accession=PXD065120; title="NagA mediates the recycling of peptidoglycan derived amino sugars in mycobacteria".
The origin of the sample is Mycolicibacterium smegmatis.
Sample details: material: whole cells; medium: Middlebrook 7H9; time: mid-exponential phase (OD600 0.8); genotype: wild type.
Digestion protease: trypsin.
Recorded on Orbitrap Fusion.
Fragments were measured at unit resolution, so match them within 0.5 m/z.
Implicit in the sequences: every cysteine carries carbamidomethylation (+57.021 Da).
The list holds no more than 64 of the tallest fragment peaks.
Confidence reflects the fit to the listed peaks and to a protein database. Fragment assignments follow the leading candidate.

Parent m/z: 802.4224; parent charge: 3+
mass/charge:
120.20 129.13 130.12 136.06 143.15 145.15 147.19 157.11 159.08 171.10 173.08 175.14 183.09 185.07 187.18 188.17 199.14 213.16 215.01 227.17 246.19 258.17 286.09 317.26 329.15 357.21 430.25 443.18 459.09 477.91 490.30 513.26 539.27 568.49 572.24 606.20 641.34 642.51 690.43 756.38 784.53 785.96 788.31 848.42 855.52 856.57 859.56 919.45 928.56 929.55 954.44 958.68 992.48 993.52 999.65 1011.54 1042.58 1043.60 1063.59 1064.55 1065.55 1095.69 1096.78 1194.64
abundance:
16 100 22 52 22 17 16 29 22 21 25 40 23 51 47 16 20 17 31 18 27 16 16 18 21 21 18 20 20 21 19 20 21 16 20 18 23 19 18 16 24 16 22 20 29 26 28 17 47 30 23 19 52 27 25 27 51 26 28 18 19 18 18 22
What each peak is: y10 = 992.48; a2 = 187.18; y1 = 175.14; b2 = 215.01; b9 = 855.52; y1-H2O = 157.11; y11 = 1063.59; y2 = 246.19; b11 = 1011.54; y13^2+ = 641.34; b10 = 954.44; y12 = 1194.64; y3^2+ = 159.08; b10^2+ = 477.91; y8 = 848.42; a5 = 513.26; y6 = 690.43; b13^2+ = 606.20; y3 = 317.26; y4 = 430.25; y11 M+1 = 1064.55; b8 = 756.38
Candidate sequences: {"DVKPTGSAVVGLSMAGSSALM(+15.99)LAAR": "99%"}
Modifications: oxidation on M21
Theoretical neutral mass: 2404.2454 Da
Matched intensity: 35%
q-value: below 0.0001
From protein: Esterase (MSMEI_6230, I7GFQ8)
Protein positions: 159-183
Organism: Mycolicibacterium smegmatis
Neutral mass: 2404.245 Da
Order not shown by the fragments: D1-V2, K3-A8, G16-S17, S18-A19, L20-M21